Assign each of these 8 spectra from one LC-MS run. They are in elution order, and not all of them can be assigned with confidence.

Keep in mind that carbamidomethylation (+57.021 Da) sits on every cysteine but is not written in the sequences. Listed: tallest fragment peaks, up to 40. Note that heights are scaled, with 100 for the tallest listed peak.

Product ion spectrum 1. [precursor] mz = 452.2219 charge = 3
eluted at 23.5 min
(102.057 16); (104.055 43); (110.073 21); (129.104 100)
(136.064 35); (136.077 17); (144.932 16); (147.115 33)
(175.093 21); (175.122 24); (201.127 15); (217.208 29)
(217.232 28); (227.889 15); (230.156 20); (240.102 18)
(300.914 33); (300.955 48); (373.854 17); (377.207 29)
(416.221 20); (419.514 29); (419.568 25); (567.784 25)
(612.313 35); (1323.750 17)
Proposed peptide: unknown

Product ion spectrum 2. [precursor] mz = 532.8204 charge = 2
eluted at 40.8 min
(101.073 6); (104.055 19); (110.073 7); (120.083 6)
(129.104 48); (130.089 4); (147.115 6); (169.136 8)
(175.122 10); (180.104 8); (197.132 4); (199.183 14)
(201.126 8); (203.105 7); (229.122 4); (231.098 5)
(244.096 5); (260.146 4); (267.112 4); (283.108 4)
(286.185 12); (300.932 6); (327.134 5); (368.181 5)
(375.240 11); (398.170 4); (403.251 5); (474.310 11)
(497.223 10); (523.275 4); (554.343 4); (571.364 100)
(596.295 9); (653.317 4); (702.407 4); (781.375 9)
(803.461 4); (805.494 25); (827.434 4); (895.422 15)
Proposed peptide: unidentified

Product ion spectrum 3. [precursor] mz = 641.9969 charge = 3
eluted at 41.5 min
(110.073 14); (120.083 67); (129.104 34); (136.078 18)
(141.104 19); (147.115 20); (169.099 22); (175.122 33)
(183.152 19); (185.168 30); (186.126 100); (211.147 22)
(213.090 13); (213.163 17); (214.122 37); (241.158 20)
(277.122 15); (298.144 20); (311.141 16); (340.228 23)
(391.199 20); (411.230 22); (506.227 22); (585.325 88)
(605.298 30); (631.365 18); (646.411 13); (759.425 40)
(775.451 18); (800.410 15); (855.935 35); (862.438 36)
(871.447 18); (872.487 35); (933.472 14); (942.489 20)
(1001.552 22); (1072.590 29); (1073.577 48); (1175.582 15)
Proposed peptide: NVLGEHVNQAGSLVDSER
Probability: 0.90
Next best: nothing close
Bond coverage: 8 of 17 | Protein match: Alanine--tRNA ligase (alaS, A0A1D2KAI1)
Assigned peaks: 186.126: a2, 214.122: b2, 862.438: y8, 855.935: y16(2+), 175.122: y1, 605.298: y5, 506.227: y4, 391.199: y3, 1175.582: y11, 110.073: imm H, 933.472: y9
Probable co-eluting peptide: LPAEIQQASGIR, charge 2, m/z 641.87; its peaks: 211.147: b2, 411.230: b4, 631.365: y6, 759.425: y7, 1001.552: y9, 1072.590: y10

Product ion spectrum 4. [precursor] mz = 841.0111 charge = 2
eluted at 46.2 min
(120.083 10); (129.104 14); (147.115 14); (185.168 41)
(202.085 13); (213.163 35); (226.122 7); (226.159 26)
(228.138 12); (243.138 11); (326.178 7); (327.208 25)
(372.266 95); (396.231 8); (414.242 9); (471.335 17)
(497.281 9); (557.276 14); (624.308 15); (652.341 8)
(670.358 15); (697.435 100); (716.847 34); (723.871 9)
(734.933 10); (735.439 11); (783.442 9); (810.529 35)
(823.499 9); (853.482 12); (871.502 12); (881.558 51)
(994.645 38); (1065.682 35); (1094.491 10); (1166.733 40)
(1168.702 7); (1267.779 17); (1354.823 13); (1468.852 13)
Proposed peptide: VLNSTTALALPEVPKK
Probability: 0.99
Next best: nothing close
Bond coverage: 12 of 15 | Protein match: Dihydrolipoyl dehydrogenase (lpdA, A0A1D2LH46)
Assigned peaks: 697.435: y6, 372.266: y3, 881.558: y8, 185.168: a2, 1166.733: y11, 994.645: y9, 810.529: y7, 213.163: b2, 1065.682: y10, 226.159: internal PK, 327.208: b3, 471.335: y4, 1267.779: y12, 129.104: y1-H2O, 147.115: y1, 202.085: internal NS, 1354.823: y13, 1468.852: y14, 228.138: internal LN, 853.482: b9-H2O, 871.502: b9, 735.439: y14(2+) isotope, 734.933: y14(2+), 783.442: b8-NH3, 414.242: b4, 497.281: b5-H2O, 396.231: b4-H2O, 326.178: internal PEV

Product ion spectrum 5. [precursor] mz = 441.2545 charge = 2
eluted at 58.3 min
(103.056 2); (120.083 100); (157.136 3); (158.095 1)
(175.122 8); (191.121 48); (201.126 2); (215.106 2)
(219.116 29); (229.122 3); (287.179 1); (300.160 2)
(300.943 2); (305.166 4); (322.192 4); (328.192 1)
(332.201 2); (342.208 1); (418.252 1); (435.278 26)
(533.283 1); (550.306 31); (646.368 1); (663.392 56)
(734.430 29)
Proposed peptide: unassigned

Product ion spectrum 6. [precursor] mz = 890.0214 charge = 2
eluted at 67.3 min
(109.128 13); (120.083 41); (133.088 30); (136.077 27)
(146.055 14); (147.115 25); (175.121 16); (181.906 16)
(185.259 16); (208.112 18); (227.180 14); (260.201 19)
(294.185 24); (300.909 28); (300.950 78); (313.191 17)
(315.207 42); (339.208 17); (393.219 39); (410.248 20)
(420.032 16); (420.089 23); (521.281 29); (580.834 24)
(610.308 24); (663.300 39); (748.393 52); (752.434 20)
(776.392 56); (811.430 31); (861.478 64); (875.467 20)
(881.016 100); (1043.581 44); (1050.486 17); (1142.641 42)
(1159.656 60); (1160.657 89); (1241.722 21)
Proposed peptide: QPLAQVVANNLEELIK
Probability: 0.90
Next best: nothing close
Bond coverage: 7 of 15
Assigned peaks: 881.016: prec-H2O(2+), 1043.581: y9, 1142.641: y10, 393.219: b4-NH3, 521.281: b5-NH3, 147.115: y1, 1241.722: y11, 410.248: b4, 260.201: y2, 208.112: b2-H2O, 339.208: b3, 313.191: internal LAQ

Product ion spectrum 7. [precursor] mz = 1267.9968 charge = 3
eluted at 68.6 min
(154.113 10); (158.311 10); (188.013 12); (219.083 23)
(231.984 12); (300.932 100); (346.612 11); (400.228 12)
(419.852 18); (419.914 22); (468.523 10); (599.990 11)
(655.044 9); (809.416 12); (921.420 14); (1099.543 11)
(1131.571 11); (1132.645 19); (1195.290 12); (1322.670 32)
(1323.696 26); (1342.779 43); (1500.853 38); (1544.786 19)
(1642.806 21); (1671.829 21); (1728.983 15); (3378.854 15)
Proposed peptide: no peptide assigned

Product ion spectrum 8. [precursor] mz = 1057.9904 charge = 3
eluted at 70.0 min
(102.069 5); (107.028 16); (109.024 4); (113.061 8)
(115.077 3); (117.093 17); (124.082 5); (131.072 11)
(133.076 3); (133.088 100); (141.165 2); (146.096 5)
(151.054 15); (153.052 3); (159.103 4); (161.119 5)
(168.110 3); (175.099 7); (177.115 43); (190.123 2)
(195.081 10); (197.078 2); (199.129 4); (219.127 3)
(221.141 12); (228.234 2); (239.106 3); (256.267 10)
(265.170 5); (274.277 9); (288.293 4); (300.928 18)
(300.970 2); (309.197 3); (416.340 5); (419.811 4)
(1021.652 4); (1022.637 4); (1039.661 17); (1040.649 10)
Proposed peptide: not identified

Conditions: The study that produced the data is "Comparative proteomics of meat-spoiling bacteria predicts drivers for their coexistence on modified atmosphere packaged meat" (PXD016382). Sample details: material: bacterial cells; medium: meat simulation medium; time: exponential growth phase. The peptides come from proteins digested with trypsin. Acquired on Q Exactive HF-X with HCD.